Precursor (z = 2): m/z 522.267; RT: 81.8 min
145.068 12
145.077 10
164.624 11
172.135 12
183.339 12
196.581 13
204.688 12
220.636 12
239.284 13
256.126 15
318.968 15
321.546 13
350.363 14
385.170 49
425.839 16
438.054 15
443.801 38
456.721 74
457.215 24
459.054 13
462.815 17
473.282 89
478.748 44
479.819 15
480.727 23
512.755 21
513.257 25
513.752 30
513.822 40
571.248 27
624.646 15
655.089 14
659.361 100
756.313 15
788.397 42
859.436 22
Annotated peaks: 473.28 (y4) | 659.36 (y5) | 788.40 (y6) | 859.44 (y7) | 478.75 (y8^2) | 256.13 (b3) | 385.17 (b4) | 571.25 (b5) | 756.31 (b7) | 456.72 (b8^2) | 513.26 (precursor-H2O^2) | 513.75 (precursor-NH3^2)
ID: SPAEWGQRL (99%)
Modifications: none; Formula: C46H70N14O14; Cleavages seen: 7 of 8; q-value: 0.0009; Source protein: Protein GPR108 (GPR108, Q9NPR9); Residues: 13-21; Protein's organism: Homo sapiens; Precursor neutral mass: 1042.519 Da; Order not fixed by the main ion series: G6-Q7

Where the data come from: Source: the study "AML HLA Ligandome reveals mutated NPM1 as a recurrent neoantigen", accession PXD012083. The sample was taken from Homo sapiens. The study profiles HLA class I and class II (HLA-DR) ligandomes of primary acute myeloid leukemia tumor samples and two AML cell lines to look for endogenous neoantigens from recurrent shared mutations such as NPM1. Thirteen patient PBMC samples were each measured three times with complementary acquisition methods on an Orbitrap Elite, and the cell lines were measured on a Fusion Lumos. Recorded for this sample: material: peripheral blood mononuclear cells; clinical group: acute myeloid leukemia; extract: HLA-bound peptides (immunoprecipitation). Proteolytic digestion was not part of the sample preparation. How were the ions fragmented? By CID.